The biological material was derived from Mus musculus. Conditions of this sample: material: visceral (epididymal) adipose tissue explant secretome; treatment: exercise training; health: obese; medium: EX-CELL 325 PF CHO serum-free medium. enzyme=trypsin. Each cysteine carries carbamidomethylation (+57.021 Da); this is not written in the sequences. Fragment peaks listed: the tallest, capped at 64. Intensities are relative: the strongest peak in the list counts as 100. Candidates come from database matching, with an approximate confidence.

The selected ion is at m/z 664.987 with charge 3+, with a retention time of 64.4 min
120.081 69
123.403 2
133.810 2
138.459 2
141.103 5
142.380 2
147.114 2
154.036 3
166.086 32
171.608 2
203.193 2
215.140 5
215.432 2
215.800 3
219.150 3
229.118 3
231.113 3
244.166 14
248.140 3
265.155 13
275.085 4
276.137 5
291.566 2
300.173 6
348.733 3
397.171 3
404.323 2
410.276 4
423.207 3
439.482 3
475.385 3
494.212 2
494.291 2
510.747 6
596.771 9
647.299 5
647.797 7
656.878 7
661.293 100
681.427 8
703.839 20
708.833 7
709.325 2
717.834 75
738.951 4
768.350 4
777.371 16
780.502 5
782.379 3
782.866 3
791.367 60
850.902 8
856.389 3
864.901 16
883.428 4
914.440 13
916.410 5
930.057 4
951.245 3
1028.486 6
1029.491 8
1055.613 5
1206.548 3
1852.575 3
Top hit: RPQTVEGDHGDEIFFVF
Match probability: 0.99
Other contenders: n/a
Molecular formula: C91H129N23O28
Monoisotopic mass: 1991.9377 Da
Cleavages seen: 8 of 16
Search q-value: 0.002
From protein: Carboxylesterase 1C (Ces1c, P23953)
Organism: Mus musculus
Labelled peaks: imm(F) = 120.081 | y1 = 166.086 | internal-VE = 229.118 | y2 = 265.155 | b9^2+ = 510.747 | b11^2+ = 596.771 | b12^2+ = 661.293 | b13-H2O^2+ = 708.833 | b13-NH3^2+ = 709.325 | b13^2+ = 717.834 | b14^2+ = 791.367 | b15-NH3^2+ = 856.389 | b15^2+ = 864.901 | b8 = 883.428 | b16^2+ = 914.440